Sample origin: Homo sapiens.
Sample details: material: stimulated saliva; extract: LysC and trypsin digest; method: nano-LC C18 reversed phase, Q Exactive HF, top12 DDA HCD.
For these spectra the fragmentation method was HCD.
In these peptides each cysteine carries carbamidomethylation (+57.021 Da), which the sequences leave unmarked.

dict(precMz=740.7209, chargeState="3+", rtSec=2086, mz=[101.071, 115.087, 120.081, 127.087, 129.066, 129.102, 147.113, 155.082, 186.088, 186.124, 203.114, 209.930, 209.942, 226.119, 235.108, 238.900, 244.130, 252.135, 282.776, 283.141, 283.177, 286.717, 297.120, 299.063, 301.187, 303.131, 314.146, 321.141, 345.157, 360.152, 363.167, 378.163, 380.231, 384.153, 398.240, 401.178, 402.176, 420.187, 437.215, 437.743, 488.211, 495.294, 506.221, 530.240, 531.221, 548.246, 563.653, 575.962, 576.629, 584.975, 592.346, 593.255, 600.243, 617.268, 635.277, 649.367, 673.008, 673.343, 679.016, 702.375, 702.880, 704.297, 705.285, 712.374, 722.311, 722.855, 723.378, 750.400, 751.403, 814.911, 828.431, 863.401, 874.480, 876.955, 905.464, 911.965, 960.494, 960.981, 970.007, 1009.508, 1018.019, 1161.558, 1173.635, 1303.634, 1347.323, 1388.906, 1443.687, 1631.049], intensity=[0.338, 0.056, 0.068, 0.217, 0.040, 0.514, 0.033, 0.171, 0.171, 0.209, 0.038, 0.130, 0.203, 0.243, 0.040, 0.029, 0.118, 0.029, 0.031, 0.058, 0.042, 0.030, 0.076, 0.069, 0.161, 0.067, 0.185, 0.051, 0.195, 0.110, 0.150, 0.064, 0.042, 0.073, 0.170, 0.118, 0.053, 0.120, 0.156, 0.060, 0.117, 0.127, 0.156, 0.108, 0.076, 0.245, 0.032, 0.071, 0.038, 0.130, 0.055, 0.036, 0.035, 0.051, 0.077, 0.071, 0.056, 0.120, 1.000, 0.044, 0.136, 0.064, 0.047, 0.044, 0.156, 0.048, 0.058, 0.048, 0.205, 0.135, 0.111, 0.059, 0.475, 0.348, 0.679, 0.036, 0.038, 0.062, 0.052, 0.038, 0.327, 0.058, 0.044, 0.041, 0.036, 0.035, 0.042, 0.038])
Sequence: GKPQGPPQQEGNKPQGPPPPGK - 99%
PTMs: none; Theoretical neutral mass: 2219.1447 Da; Precursor mass error: -1.7 ppm; Intensity explained: 50%; From protein: Basic salivary proline-rich protein 4 (PRB4, P10163); Species: Homo sapiens; Measured neutral mass: 2219.141 Da
Explained peaks:
immonium Q 101.071
y1-H2O 129.102
y1 147.113
b2 186.124
b5-NH3(2+) 226.119
int. GPP 252.135
int. PQG 283.141
b3 283.177
y3 301.187
y4-H2O 380.231
y4 398.240
y9(2+) 437.743
y5 495.294
y6 592.346
y7 649.367
y20(3+) 679.016
b16(2+) 814.911
y16(2+) 828.431
y9 874.480
y17(2+) 876.955
y18(2+) 905.464
b18(2+) 911.965
b19(2+) 960.494
y19-NH3(2+) 960.981
y20-NH3(2+) 1009.508
y20(2+) 1018.019
y12 1173.635